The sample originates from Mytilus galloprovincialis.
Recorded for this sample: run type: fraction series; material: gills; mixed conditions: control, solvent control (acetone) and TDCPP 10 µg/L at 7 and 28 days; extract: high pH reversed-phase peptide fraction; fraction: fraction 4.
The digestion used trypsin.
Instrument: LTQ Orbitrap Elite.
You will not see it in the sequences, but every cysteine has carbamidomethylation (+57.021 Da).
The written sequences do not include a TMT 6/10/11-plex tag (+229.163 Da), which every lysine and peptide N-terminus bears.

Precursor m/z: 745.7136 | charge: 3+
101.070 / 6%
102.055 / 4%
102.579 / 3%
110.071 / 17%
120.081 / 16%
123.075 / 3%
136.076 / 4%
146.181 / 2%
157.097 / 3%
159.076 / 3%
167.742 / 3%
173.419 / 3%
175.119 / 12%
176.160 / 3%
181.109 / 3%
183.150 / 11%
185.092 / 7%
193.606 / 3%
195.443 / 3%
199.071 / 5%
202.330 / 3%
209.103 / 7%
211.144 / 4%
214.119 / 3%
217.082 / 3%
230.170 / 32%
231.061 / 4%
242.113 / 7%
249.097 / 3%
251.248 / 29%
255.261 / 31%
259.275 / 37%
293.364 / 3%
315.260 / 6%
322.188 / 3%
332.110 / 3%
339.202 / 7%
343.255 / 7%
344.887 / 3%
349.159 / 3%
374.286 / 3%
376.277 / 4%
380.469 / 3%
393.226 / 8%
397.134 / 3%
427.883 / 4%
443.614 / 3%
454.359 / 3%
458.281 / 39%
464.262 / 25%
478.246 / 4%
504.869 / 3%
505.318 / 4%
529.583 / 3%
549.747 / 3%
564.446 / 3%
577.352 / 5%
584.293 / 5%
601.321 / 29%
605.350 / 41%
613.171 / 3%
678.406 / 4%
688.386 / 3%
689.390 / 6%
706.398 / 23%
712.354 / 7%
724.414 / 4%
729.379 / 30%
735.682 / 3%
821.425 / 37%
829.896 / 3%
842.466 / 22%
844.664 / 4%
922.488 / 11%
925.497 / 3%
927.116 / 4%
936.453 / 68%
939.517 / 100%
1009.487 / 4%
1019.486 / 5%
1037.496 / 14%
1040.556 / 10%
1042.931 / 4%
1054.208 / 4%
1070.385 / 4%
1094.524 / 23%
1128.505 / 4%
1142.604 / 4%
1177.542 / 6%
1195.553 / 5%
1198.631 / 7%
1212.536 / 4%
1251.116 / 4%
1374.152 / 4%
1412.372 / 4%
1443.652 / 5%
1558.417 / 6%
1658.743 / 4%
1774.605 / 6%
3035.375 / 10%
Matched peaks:
- 101.070: immonium Q
- 110.071: immonium H
- 120.081: immonium F
- 159.076: internal-TG
- 175.119: y1
- 181.109: internal-HA-CO
- 183.150: internal-PL-CO
- 199.071: internal-TD-H2O
- 209.103: internal-HA
- 211.144: internal-PL
- 217.082: internal-TD
- 230.170: intact tag
- 231.061: internal-DD
- 315.260: a1
- 322.188: y2
- 332.110: internal-TDD
- 339.202: internal-PLQ
- 343.255: b1
- 393.226: y3
- 458.281: b2
- 464.262: y4
- 577.352: a3
- 584.293: y5-NH3
- 601.321: y5
- 605.350: b3
- 678.406: a4
- 688.386: b4-H2O
- 706.398: b4
- 712.354: y6-NH3
- 729.379: y6
- 821.425: b5
- 842.466: y7
- 922.488: y8-NH3
- 936.453: b6
- 939.517: y8
- 1019.486: b7-H2O
- 1037.496: b7
- 1040.556: y9
- 1094.524: b8
- 1198.631: y11
Possible identities:
- IDFTDDTGTTPLQHAAFR (firm, 99%)
Mods: only the fixed ones
Formula: C96[13C]4H152N25[15N]O32
Calculated mass: 2234.1171 Da
Error: +0.9 ppm
Intensity explained: 68%
Precursor neutral mass: 2234.119 Da